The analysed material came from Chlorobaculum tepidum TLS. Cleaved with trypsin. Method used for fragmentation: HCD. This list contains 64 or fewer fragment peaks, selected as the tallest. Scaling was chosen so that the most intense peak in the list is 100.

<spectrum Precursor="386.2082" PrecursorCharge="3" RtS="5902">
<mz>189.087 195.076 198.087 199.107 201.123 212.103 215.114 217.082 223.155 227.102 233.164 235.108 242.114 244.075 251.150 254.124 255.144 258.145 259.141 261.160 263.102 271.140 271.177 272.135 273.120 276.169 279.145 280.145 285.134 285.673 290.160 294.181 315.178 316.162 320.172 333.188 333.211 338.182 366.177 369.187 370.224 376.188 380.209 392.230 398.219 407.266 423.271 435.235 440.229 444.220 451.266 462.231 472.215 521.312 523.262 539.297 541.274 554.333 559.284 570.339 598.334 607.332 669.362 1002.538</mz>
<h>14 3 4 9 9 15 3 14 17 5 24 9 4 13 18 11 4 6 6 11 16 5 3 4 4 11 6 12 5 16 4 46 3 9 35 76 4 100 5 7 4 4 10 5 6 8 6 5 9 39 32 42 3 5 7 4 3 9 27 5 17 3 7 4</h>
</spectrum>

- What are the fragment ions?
  199.107 int. PE-CO | 201.123 b2 | 223.155 int. IH-CO | 227.102 int. PE | 233.164 int. IF-CO | 251.150 int. IH | 259.141 y2-NH3 | 261.160 int. IF | 271.140 y5-H2O 2+ | 276.169 y2 | 280.145 y5 2+ | 315.178 y3-H2O | 316.162 y3-NH3 | 320.172 b3-H2O | 333.188 y3 | 338.182 b3 | 380.209 precursor-H2O 3+ | 398.219 int. HIF | 423.271 a4 | 444.220 y4-H2O | 451.266 b4 | 462.231 y4 | 541.274 y5-H2O | 559.284 y5 | 570.339 a5 | 598.334 b5

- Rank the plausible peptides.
  - SIHIFPEGTR | almost certain, 99%

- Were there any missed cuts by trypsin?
  Zero.